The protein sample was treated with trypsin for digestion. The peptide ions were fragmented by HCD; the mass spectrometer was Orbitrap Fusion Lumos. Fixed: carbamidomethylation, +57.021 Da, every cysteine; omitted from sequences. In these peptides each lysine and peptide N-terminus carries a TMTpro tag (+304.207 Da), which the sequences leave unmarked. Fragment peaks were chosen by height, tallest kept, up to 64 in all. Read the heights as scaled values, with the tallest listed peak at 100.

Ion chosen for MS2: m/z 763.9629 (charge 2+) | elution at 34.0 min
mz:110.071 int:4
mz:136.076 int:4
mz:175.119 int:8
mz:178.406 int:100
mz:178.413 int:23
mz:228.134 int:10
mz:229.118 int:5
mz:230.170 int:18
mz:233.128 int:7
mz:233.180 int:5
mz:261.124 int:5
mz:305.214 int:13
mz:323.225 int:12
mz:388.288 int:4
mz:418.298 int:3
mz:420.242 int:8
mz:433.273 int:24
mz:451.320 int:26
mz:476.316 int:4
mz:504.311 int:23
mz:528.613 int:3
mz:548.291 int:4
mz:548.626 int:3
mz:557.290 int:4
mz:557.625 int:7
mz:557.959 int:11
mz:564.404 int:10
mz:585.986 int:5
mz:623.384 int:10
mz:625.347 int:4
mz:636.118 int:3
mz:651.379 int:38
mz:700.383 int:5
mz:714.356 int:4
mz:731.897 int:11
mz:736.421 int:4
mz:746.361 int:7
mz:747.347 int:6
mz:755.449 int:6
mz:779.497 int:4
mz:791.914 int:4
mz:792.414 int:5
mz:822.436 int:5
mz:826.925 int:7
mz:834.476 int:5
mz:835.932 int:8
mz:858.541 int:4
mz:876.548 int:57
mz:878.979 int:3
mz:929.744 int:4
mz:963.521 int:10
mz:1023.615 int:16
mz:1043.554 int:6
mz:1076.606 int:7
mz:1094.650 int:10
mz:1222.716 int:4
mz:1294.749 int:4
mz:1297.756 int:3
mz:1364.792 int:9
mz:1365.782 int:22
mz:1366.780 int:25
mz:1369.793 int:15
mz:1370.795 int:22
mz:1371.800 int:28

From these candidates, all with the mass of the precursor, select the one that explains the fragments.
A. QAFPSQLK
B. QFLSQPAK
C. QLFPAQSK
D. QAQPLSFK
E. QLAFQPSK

Which one? A, QAFPSQLK. b and y ions that find a matching peak: 11 for A, 4 for B, 4 for C, 6 for D and 4 for E.

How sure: 99%
Ions assigned: 451.320 is y1; 564.404 is y2; 779.497 is y4; 876.548 is y5; 1023.615 is y6; 1094.650 is y7; 433.273 is b1; 504.311 is b2; 651.379 is b3; 963.521 is b6; 1076.606 is b7; 858.541 is y5-H2O; 476.316 is a2; 623.384 is a3; 755.449 is precursor-NH3^2+; 305.214 is intact tag